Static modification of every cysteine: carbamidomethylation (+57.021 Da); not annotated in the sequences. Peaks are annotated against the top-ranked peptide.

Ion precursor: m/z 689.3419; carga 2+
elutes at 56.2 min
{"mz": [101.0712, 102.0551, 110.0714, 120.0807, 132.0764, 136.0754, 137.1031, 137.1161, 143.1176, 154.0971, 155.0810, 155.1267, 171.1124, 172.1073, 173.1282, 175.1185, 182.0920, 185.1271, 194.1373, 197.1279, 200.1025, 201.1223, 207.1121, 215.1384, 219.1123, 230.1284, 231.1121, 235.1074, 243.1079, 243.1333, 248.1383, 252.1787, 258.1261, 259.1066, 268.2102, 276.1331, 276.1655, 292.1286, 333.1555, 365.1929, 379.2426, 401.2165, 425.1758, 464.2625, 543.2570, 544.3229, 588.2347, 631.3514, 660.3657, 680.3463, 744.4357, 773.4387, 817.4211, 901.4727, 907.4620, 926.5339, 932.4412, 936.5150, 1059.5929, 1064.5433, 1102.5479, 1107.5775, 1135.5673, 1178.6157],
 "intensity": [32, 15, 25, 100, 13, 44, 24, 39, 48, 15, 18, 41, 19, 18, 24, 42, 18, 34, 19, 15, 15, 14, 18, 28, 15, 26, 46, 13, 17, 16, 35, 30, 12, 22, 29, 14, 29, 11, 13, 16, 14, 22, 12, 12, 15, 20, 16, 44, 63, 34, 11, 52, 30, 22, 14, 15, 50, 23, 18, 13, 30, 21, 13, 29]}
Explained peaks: 155.1267 [y_1]; 268.2102 [y_2]; 544.3229 [y_4]; 631.3514 [y_5]; 817.4211 [y_7]; 932.4412 [y_8]; 1102.5479 [y_10]; 276.1331 [b_2]; 333.1555 [b_3]; 137.1161 [y_1-H2O]; 379.2426 [y_3-H2O]; 258.1261 [b_2-H2O]; 259.1066 [b_2-NH3]; 543.2570 [b_5-H2O]; 101.0712 [a_1]; 248.1383 [a_2]; 102.0551 [imm. E]; 120.0807 [imm. F]
Best candidate: QFGIDGESFELK(+8.01)
P(correct): 99%
Also possible: n/a
Mods: a heavy SILAC label on K12 | Theoretical neutral mass: 1376.6703 Da | Precursor mass error: -0.8 ppm | Intensity explained: 34% | Protein: RNA 3'-terminal phosphate cyclase-like protein (RCL1, Q9Y2P8) | Position in protein: 142-153 | Precursor neutral mass: 1376.669 Da

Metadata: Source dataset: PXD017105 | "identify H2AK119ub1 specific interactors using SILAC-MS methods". The sample is from Homo sapiens. Recorded for this sample: strain: HEK293T; material: nuclear extract pull-down; extract: mononucleosome pull-down, in-gel digest; bait: H2AK119ub1 mononucleosome and unmodified H2A mononucleosome mixed. Proteins were cut into peptides with trypsin. Spectra from Q Exactive, fragmentation method HCD.